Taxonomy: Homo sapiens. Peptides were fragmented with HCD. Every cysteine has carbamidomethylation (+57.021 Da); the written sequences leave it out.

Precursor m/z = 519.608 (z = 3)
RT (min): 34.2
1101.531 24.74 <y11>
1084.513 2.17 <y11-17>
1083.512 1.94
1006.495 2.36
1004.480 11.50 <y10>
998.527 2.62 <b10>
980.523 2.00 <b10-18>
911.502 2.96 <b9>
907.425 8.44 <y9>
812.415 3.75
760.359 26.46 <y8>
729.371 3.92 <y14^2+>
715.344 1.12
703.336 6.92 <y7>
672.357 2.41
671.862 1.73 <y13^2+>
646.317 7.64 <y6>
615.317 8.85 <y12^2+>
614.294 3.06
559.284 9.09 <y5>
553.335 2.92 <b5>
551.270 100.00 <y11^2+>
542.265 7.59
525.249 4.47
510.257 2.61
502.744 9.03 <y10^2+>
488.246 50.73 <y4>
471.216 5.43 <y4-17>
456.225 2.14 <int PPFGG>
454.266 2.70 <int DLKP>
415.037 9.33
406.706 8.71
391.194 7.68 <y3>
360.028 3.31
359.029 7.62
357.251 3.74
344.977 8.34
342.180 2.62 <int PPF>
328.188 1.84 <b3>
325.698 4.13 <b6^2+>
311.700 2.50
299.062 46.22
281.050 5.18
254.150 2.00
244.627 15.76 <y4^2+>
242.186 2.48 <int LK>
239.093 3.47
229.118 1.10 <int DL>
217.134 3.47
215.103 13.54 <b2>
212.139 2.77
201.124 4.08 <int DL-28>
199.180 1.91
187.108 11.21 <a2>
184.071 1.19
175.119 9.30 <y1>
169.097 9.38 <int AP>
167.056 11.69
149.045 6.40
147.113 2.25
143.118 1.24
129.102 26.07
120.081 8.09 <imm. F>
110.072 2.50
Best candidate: VDLKPPFGGSAPSER
Posterior probability: 99%
Mods: none | Chemical formula: C69H109N19O22 | Calculated mass: 1555.7995 Da | Intensity explained: 67% | Cleavages seen: 13 of 14 | Taxon: Homo sapiens